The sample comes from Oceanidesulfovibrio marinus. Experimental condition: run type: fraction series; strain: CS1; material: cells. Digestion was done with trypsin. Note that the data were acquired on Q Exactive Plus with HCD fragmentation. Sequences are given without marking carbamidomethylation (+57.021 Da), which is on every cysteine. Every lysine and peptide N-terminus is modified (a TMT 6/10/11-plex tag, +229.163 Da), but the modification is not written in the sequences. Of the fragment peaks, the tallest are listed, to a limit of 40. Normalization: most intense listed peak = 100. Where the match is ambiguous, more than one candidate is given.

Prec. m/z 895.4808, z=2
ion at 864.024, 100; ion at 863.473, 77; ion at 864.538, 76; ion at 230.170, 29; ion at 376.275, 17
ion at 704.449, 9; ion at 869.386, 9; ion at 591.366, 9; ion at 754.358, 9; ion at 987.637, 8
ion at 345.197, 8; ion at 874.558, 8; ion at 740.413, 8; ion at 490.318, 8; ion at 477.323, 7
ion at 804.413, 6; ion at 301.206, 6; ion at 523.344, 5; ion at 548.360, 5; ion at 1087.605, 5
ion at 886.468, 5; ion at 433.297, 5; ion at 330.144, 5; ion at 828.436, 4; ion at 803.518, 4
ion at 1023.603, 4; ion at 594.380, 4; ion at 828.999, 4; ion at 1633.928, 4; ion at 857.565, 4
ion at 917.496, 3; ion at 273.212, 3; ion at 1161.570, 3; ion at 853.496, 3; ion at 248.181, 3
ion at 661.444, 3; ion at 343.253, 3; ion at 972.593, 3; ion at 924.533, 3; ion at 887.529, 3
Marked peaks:
230.170: intact tag
345.197: b1
376.275: y1
477.323: y2
548.360: y3
661.444: y4
754.358: b4
857.565: y6-CH4SO
863.473: precursor-CH4SO(2+)
869.386: b5
886.468: precursor-H2O(2+)
972.593: y7-CH4SO
Call: DFFDDLM[Oxidation]LATK
Confidence: 90%
Other contenders: none close
Molecular formula: C76[13C]8H130N14[15N]2O24S
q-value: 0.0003
Likely co-fragmented peptide: AM[Oxidation]LQDIAVLTGGK, charge 2, m/z 896.03; its peaks: y2 433.297, y3 490.318, y4 591.366, y5 704.449, y6 803.518, b5 804.413, y7 874.558, b6 917.496, y8 987.637, b8 1087.605